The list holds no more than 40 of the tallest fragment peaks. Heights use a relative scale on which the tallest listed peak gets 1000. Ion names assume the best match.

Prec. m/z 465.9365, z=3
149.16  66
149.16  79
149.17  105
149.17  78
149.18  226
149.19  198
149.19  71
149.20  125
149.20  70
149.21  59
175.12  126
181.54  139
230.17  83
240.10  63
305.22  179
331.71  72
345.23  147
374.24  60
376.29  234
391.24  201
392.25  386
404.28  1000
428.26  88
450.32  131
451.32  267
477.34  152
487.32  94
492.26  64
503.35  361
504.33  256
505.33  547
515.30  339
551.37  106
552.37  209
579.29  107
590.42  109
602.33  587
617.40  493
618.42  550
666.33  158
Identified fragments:
175.12 → y1
305.22 → whole tag
345.23 → y3
376.29 → a1
404.28 → b1
428.26 → y4-CH4SO
492.26 → y4
503.35 → b2
515.30 → y5-CH4SO
579.29 → y5
602.33 → y6-CH4SO
617.40 → b3
666.33 → y6
Interpretation: [TMTpro]-VVNISSM[Oxidation]LGR
Certainty: 0.99
Other possibilities: n/a
Monoisotopic mass: 1394.7876 Da; Share of listed intensity explained: 46%; Backbone bonds with an ion: 8 of 9; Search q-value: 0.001; Protein's organism: Mus musculus; Observed mass: 1394.788 Da; Stretches of unproven order: L8-G9

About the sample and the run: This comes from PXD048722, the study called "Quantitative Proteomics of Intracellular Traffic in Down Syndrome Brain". Species sampled: Mus musculus. Recorded for this sample: strain: Ts65Dn x B6C3F1 offspring; material: cerebral cortex synaptic fraction; extract: Triton-insoluble synaptic fraction. Enzyme used for proteolysis: trypsin. Instrument used: Orbitrap Fusion.